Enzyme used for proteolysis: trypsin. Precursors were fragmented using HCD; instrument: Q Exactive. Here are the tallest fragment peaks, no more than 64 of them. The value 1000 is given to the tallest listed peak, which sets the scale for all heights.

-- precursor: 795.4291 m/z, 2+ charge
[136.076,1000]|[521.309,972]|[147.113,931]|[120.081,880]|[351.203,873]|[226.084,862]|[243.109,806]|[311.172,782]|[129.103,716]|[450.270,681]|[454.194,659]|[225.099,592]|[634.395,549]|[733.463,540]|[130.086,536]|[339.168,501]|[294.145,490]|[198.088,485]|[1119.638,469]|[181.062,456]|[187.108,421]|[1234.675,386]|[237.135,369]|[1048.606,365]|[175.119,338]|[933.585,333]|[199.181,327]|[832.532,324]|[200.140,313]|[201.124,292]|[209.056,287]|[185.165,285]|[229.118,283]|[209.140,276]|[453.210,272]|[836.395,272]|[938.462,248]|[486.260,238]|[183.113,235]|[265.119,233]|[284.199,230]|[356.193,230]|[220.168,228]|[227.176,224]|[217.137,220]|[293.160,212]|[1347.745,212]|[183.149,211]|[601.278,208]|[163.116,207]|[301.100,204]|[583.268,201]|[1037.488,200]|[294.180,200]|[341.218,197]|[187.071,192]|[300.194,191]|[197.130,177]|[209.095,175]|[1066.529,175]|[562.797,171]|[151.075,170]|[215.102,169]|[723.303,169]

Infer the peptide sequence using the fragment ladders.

With m/z 795.4291 and charge 2+, the precursor has a neutral mass of 1588.844 Da.

y series read C-terminus first; origin at water plus a proton (19.018):
y1 147.113: +128.095 = K
y2 294.180: +147.067 = F
y3 351.203: +57.023 = G
y4 450.270: +99.067 = V
y5 521.309: +71.039 = A
y6 634.395: +113.086 = L/I
y7 733.463: +99.068 = V
y8 832.532: +99.069 = V
y9 933.585: +101.053 = T
y10 1048.606: +115.021 = D
y11 1119.638: +71.032 = A
y12 1234.675: +115.037 = D
y13 1347.745: +113.070 = L/I
How far from the last y ion to MH+? 242.11 = possibly N + Q (order not shown)

b series, read from the N-terminus, starting from a proton (1.007):
b2 243.109: +242.102 = possibly N + Q (order not shown)
b3 356.193: +113.084 = L/I

These singly charged ions give only part of the sequence: <242.102>LDADTVVLAVGFK. Each L may be isoleucine.

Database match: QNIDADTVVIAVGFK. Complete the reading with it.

242.102 Da is QN, whose residues add up to 242.102.
Total: 1588.846 Da calculated, 1588.844 Da from the precursor.

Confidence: secure
Peak assignments:
y1+ 147.113
y2+ 294.180
y3+ 351.203
y4+ 450.270
y5+ 521.309
y6+ 634.395
y7+ 733.463
y8+ 832.532
y9+ 933.585
y10+ 1048.606
y11+ 1119.638
y12+ 1234.675
y13+ 1347.745
b2+ 243.109
b3+ 356.193
y1-H2O+ 129.103
y1-NH3+ 130.086
b2-H2O+ 225.099
b2-NH3+ 226.084
b3-NH3+ 339.168
b4-H2O+ 453.210
b4-NH3+ 454.194
b9-H2O+ 938.462
internal TV-H2O 183.113
internal DA 187.071
internal TV 201.124
internal ID 229.118
internal VIA 284.199
internal TVV 300.194
internal IAVG 341.218
Imm-F 120.081